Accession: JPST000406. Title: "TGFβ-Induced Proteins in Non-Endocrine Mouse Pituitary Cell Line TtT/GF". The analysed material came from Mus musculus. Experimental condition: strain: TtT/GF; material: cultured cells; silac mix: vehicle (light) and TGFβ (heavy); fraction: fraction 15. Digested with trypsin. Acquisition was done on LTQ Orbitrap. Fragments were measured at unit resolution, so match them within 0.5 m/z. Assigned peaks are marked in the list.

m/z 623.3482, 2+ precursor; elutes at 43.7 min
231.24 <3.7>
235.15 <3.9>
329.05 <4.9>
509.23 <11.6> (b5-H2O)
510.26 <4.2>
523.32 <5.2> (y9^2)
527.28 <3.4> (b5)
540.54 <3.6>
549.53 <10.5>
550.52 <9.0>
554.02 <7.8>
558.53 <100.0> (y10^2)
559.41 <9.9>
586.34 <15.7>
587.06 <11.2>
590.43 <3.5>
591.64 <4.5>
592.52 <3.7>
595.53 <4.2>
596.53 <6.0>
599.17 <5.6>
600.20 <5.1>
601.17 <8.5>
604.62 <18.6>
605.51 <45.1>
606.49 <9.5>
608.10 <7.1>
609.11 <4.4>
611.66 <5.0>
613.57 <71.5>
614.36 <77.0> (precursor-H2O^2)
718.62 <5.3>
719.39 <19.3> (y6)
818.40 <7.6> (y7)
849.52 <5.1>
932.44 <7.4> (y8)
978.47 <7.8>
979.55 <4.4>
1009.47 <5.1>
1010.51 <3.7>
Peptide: EALNVINTHTK(+6), probability 99%
Chemical formula: C47[13C]6H90N16O18; Error: -0.1 ppm; Share of listed intensity explained: 42%; Cleavages seen: 5 of 10; Protein: Signal recognition particle subunit SRP72 (Srp72, F8VQC1); Position in protein: 63-73; Neutral mass: 1244.682 Da; Residues the ladder does not order: I6-K11